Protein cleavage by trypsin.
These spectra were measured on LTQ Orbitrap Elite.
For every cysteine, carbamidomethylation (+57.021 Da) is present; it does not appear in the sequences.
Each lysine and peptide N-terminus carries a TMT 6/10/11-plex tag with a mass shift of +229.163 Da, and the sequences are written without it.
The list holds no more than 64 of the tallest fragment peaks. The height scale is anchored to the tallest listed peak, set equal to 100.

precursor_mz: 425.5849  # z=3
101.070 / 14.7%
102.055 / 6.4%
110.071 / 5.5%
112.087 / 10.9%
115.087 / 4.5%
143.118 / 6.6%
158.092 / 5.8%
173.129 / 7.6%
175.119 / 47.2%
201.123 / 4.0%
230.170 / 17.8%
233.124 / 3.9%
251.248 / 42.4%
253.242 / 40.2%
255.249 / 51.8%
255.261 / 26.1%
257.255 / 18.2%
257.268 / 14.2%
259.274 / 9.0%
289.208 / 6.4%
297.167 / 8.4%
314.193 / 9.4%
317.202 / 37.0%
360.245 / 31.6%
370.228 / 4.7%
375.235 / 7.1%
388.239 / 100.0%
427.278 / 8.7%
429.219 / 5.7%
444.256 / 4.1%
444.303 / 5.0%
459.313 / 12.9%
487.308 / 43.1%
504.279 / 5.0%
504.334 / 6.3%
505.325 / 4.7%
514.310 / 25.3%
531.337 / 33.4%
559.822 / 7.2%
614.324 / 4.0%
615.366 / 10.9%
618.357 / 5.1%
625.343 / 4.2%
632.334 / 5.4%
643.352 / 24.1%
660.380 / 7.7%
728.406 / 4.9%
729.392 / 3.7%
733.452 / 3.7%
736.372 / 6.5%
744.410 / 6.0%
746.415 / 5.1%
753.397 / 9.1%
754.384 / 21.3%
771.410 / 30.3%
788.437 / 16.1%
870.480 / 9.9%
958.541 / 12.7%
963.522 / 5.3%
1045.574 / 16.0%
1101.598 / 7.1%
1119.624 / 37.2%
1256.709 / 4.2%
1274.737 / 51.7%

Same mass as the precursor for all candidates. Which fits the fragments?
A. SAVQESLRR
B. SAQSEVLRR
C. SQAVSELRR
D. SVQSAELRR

SAVQESLRR, option A.

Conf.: 99%
Peak labels: 101.070 is imm. Q | 102.055 is imm. E | 112.087 is imm. R-17 | 158.092 is y1-17 | 173.129 is internal-SL-28 | 175.119 is y1 | 201.123 is internal-SL | 230.170 is whole tag | 289.208 is a1 | 314.193 is y2-17 | 317.202 is b1 | 360.245 is a2 | 370.228 is b2-18 | 388.239 is b2 | 427.278 is y3-17 | 444.256 is y7^2 | 444.303 is y3 | 459.313 is a3 | 487.308 is b3 | 514.310 is y4-17 | 531.337 is y4 | 615.366 is b4 | 643.352 is y5-17 | 660.380 is y5 | 744.410 is b5 | 771.410 is y6-17 | 788.437 is y6 | 870.480 is y7-17 | 958.541 is y8 | 1274.737 is parent